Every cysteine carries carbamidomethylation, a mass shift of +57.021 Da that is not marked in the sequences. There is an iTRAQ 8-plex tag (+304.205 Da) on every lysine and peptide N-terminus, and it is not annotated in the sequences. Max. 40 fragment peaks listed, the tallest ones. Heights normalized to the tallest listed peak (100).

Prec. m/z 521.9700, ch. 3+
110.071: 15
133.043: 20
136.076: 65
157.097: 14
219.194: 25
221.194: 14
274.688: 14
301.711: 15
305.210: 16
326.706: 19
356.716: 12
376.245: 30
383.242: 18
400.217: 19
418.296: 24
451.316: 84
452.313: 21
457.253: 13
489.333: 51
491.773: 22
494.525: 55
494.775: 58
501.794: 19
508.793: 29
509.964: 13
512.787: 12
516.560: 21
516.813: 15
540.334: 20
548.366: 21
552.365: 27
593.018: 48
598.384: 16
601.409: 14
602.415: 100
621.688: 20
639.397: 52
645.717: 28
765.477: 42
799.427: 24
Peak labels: 451.316 y1; 552.365 y2; 639.397 y3; 799.427 y4; 400.217 y4(2+); 376.245 b1; 489.333 b2; 602.415 b3; 765.477 b4; 133.043 imm. C(cam); 136.076 imm. Y; 305.210 intact tag
Best candidate: ALLYCSTK
Estimated confidence: high
PTMs: only the fixed ones
Calculated monoisotopic mass: 1562.8952 Da
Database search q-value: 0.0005
Protein: Mitochondria-targeted chaperonin (CPN60_1, B7FQ72)
Location: 442-449
Taxon: Phaeodactylum tricornutum

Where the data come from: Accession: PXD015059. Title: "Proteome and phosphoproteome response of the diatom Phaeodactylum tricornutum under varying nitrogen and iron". Organism of origin: Phaeodactylum tricornutum. Conditions of this sample: material: cells. Cleavage enzyme: trypsin. Data acquired on LTQ Orbitrap Velos.